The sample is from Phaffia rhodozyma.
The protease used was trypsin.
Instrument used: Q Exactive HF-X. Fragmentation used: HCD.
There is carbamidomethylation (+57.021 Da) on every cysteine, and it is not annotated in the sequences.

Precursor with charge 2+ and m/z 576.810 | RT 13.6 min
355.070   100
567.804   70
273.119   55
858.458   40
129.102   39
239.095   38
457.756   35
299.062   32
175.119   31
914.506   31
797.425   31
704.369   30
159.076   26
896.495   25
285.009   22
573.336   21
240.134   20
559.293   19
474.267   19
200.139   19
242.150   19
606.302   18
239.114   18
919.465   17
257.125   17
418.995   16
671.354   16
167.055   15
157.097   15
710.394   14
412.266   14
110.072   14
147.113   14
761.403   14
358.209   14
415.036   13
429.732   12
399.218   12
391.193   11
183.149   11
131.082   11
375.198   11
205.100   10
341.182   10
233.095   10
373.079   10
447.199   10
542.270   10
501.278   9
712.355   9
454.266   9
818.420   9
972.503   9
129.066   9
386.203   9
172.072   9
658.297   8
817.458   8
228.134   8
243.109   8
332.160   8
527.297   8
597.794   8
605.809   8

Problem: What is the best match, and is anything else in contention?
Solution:
  QQVSHVVAER (99%)

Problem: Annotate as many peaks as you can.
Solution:
y1	175.119
y3	375.198
y4	474.267
y5	573.336
y6	710.394
y7	797.425
y7 2+	399.218
y8	896.495
b2	257.125
b2-H2O	239.114
p-H2O 2+	567.804
imm(H)	110.072

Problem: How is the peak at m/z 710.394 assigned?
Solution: The m/z 710.394 peak is y6, meaning the last 6 residues (HVVAER), charge 1+.

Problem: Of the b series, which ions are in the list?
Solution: b2.

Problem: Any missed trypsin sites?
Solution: Count: 0.